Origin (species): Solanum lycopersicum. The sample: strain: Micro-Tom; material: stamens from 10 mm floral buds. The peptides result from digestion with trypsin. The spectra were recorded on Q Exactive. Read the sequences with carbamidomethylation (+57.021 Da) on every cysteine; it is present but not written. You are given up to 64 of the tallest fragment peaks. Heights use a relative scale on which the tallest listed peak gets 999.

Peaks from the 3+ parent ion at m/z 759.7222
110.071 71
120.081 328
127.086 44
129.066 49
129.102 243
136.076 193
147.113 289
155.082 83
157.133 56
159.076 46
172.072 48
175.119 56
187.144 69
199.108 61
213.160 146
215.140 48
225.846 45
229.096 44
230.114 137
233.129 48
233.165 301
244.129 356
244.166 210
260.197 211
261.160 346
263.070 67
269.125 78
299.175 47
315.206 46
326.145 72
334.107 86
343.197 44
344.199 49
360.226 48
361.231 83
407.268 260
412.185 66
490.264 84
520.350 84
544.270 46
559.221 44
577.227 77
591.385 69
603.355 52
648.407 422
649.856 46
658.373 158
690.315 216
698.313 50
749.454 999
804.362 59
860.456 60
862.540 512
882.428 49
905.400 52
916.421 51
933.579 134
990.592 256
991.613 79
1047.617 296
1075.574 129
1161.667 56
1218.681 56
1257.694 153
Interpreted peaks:
y1	147.113
y2	260.197
y3	407.268
y4	520.350
y5	591.385
y6	648.407
y7	749.454
y8	862.540
y9	933.579
y10	990.592
y11	1047.617
y12	1161.667
y13	1218.681
y14^2+	658.373
b3	244.129
b6	577.227
b7	690.315
b8	804.362
b9	905.400
y1-H2O	129.102
y14-NH3^2+	649.856
b5-H2O	412.185
b6-H2O	559.221
int. GP-CO	127.086
int. GA	129.066
int. GP	155.082
int. TG	159.076
int. GN	172.072
int. IT-CO	187.144
int. IT	215.140
int. TGA	230.114
int. LF-CO	233.165
int. LF	261.160
int. DM[+15.9949]	263.070
int. PGN	269.125
int. GPGN	326.145
int. ADM[+15.9949]	334.107
int. GAIT	343.197
Imm-F	120.081
Top hit: SGVADM[+15.9949]INTGPGNGGAITGALFLK, firm
Chemical formula: C98H161N27O33S; Calculated mass: 2276.1471 Da; Mass error: -1.0 ppm; Matched intensity: 78%; Bonds covered: 19 of 23; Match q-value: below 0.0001; Source protein: Leucine aminopeptidase A1, chloroplastic (LAPA1, Q10712); Position in protein: 507-530; Taxon: Solanum lycopersicum; Neutral mass: 2276.145 Da